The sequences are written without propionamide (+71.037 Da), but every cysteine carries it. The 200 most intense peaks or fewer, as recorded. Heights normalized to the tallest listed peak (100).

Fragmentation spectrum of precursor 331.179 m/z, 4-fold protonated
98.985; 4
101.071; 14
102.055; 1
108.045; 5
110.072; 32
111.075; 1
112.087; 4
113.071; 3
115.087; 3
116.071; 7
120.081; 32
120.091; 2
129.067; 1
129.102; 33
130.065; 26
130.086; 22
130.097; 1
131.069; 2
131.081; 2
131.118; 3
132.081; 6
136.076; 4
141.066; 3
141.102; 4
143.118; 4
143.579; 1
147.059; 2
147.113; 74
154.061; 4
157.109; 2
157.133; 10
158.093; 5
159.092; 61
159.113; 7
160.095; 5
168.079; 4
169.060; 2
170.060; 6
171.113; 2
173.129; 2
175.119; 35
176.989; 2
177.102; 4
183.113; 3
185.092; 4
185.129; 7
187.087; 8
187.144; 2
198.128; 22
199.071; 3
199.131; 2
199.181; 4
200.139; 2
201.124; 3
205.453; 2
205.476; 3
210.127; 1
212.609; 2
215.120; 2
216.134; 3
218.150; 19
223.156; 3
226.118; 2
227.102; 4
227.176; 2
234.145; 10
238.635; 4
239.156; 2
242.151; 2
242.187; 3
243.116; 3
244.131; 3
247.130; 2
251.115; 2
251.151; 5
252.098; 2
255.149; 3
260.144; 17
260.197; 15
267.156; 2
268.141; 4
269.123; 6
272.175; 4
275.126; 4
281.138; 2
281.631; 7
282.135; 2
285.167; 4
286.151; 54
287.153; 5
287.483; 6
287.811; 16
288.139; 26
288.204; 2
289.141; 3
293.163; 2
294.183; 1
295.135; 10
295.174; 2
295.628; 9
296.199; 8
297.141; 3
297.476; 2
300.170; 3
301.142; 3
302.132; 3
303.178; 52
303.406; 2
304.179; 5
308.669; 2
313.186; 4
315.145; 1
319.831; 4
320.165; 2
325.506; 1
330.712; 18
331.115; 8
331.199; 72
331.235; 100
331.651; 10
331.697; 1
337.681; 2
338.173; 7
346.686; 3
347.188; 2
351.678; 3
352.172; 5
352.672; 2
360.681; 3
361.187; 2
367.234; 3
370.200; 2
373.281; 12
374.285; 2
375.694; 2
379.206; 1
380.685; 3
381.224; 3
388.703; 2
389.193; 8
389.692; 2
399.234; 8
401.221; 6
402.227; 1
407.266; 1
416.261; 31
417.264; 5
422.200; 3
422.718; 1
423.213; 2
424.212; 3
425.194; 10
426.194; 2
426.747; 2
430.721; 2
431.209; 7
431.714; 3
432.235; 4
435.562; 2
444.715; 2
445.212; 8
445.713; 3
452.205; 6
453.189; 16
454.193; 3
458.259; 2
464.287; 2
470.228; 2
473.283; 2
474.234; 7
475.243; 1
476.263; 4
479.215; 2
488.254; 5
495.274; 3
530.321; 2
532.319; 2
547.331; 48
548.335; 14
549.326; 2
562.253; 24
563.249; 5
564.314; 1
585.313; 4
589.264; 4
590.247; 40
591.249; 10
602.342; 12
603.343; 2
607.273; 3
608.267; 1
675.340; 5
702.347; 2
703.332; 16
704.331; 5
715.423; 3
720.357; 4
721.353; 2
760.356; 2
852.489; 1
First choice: QGFHHLWLQR
Posterior probability: 99%
Mods: none
Formula: C62H88N20O13
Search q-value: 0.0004
Protein: U3 small nucleolar RNA-associated protein 4 homolog (UTP4, Q969X6)
Stretches of unproven order: Q1-F3
Marked peaks:
175.119 → y1+
303.178 → y2+
416.261 → y3+
602.342 → y4+
715.423 → y5+
852.489 → y6+
426.747 → y6++
495.274 → y7++
607.273 → b5+
720.357 → b6+
360.681 → b6++
157.109 → y1-H2O+
285.167 → y2-H2O+
286.151 → y2-NH3+
143.579 → y2-NH3++
399.234 → y3-NH3+
585.313 → y4-NH3+
293.163 → y4-NH3++
168.079 → b2-H2O+
169.060 → b2-NH3+
315.145 → b3-H2O+
452.205 → b4-H2O+
453.189 → b4-NH3+
589.264 → b5-H2O+
590.247 → b5-NH3+
295.135 → b5-H2O++
295.628 → b5-NH3++
702.347 → b6-H2O+
703.332 → b6-NH3+
351.678 → b6-H2O++
352.172 → b6-NH3++
444.715 → b7-H2O++
445.212 → b7-NH3++
101.071 → a1+
158.093 → a2+
223.156 → internal HL-CO
242.151 → internal LQ
247.130 → internal HH-CO
251.151 → internal HL
272.175 → internal LW-CO
275.126 → internal HH
300.170 → internal LW
479.215 → internal GFHH
110.072 → imm(H)
112.087 → imm(R-NH3)
120.081 → imm(F)
159.092 → imm(W)
111.075 → imm(H) M+1
160.095 → imm(W) M+1
287.153 → y2-NH3+ M+1
304.179 → y2+ M+1
352.672 → b6-NH3++ M+1
417.264 → y3+ M+1
445.713 → b7-NH3++ M+1
454.193 → b4-NH3+ M+1
591.249 → b5-NH3+ M+1
603.343 → y4+ M+1
704.331 → b6-NH3+ M+1

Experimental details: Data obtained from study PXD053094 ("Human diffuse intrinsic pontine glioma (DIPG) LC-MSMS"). The material is from Homo sapiens. Experimental condition: material: anti-Flag immunoprecipitate from whole-cell lysate; extract: Flag affinity pull-down, SDS-PAGE gel bands. The peptides come from proteins digested with trypsin. MS/MS on Q Exactive HF, fragmentation by HCD.